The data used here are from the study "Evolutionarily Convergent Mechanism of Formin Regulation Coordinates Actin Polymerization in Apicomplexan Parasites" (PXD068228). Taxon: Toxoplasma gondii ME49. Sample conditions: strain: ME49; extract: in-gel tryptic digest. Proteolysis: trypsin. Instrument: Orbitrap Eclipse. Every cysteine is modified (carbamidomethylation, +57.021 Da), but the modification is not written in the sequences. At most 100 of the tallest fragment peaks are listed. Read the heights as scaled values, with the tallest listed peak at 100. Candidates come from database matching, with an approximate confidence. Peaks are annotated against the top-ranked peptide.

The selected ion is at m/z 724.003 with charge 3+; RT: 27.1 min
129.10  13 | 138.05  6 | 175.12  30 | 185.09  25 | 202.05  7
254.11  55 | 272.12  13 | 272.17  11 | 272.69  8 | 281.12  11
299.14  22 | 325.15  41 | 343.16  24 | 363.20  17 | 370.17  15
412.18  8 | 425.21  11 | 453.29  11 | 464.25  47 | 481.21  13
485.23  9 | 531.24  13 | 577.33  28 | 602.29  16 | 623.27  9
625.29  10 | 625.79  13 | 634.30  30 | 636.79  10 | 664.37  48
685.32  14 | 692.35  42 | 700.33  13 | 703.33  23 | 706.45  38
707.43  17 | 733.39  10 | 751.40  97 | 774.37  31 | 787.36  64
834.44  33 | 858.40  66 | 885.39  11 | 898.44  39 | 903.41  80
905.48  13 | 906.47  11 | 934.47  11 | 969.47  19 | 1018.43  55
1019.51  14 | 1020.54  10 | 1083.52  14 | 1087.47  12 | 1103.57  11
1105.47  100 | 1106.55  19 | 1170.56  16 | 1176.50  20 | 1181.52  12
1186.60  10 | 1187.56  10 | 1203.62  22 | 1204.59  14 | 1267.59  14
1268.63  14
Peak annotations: 175.12 = y1 +R, 363.20 = y3 +ST, 464.25 = y4 +T, 577.33 = y5 +L, 664.37 = y6 +S, 751.40 = y7 +S, 898.44 = y8 +M(ox), 969.47 = y9 +A, 1083.52 = y10 +N, 1170.56 = y11 +S, 1267.59 = y12 +P, 634.30 = y12^2+, 531.24 = b5, 602.29 = b6 +A, 703.33 = b7 +T, 774.37 = b8 +A, 903.41 = b9 +E, 636.79 = b13^2+, 733.39 = y7-H2O, 834.44 = y8-CH4SO, 1106.55 = y11-CH4SO, 625.29 = y12-H2O^2+, 625.79 = y12-NH3^2+, 685.32 = b7-H2O, 343.16 = b7-H2O^2+, 885.39 = b9-H2O, 185.09 = int PS, 281.12 = int PSN-H2O, 299.14 = int PSN
Peptide: KTDDAATAEPSNAM(ox)SSLTSTR
P(correct): 0.99
Modifications: oxidation on M14
Chemical formula: C85H144N26O38S
Theoretical neutral mass: 2168.9856 Da
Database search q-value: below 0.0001
Source protein: Bifunctional dihydrofolate reductase-thymidylate synthase (Q07422)
Protein's organism: Toxoplasma gondii
Order not fixed by the main ion series: K1-A5, S19-T20